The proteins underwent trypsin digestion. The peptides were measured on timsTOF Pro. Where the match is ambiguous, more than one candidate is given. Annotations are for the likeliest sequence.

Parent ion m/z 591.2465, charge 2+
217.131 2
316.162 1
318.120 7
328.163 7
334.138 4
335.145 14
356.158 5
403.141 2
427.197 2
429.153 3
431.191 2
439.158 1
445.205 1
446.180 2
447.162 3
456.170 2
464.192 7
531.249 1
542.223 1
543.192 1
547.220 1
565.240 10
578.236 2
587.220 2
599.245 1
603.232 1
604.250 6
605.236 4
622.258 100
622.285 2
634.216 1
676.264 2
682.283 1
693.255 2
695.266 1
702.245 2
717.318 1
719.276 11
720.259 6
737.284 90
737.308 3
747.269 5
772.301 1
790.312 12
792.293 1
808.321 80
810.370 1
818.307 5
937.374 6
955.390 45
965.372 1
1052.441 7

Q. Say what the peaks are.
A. y2 +C[Carbamidomethyl]R 335.15 | y3 +E 464.19 | y4 +T 565.24 | y5 +G 622.26 | y6 +D 737.28 | y7 +A 808.32 | y8 +F 955.39 | y9 +P 1052.44 | b4 445.21 | y2-17 318.12 | y3-18 446.18 | y3-17 447.16 | y5-18 604.25 | y5-17 605.24 | y6-18 719.28 | y6-17 720.26 | y7-18 790.31 | y8-18 937.37 | b3-18 356.16 | b4-18 427.20 | b5-18 542.22 | b6-18 599.25 | PFA internal 316.16 | FAD internal 334.14 | DGTE internal 403.14 | PFAD internal 431.19

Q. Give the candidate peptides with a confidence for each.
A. {"EPFADGTEC[Carbamidomethyl]R": 0.99}

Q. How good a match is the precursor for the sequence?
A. Calculation gives m/z 591.2482, hence an error of -2.9 ppm.

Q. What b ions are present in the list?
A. b4.

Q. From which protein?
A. trypsin (LOC113057136, A0A6P6L670, Carassius auratus), residues 513 to 522; number of other genes with the same peptide: 6.